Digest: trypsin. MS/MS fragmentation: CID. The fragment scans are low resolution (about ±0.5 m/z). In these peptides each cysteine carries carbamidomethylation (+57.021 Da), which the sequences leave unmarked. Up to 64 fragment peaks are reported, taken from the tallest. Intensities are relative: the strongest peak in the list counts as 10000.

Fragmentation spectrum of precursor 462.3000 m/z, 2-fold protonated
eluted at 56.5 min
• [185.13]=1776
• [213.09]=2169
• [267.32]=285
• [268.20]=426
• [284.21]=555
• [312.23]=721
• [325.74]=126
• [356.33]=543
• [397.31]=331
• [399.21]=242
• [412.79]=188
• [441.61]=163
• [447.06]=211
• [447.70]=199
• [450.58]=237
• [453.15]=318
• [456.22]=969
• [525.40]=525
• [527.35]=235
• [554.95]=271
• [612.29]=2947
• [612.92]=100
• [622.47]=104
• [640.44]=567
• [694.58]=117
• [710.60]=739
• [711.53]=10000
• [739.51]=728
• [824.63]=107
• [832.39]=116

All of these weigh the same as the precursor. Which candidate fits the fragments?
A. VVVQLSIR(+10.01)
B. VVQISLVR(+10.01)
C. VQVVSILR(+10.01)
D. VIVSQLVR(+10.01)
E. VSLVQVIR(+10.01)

D, sequence VIVSQLVR(+10.01). Matched fragment ions of the b and y series: 4 for A, 8 for B, 4 for C, 15 for D and 9 for E.

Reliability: very strong, 99%
Annotated peaks: 185.13 y1, 397.31 y3, 525.40 y4, 612.29 y5, 711.53 y6, 356.33 y6++, 213.09 b2, 312.23 b3, 399.21 b4, 527.35 b5, 640.44 b6, 739.51 b7, 267.32 y2-NH3